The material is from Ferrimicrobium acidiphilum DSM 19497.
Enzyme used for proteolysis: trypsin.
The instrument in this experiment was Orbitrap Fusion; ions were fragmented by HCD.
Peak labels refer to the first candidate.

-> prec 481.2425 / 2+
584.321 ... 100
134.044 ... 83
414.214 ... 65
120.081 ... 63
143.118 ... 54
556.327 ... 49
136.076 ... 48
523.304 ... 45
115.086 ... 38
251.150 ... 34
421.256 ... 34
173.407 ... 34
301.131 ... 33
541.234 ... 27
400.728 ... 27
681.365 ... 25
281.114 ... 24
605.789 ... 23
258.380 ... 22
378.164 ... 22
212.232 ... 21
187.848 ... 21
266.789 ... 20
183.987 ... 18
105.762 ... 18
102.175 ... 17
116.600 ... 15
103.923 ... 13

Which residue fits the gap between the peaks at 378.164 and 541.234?
The difference is 163.070, which corresponds to tyrosine (Y), residue mass 163.063.

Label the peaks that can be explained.
134.044 is y1, 281.114 is y2, 378.164 is y3, 541.234 is y4, 421.256 is b4, 584.321 is b5, 681.365 is b6, 143.118 is a2, 556.327 is a5, 251.150 is int. IH, 301.131 is int. HY, 414.214 is int. IHY, 120.081 is imm F, 136.076 is imm Y

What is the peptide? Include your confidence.
GLIHYPFD
How sure: strong

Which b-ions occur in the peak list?
b4, b5 and b6.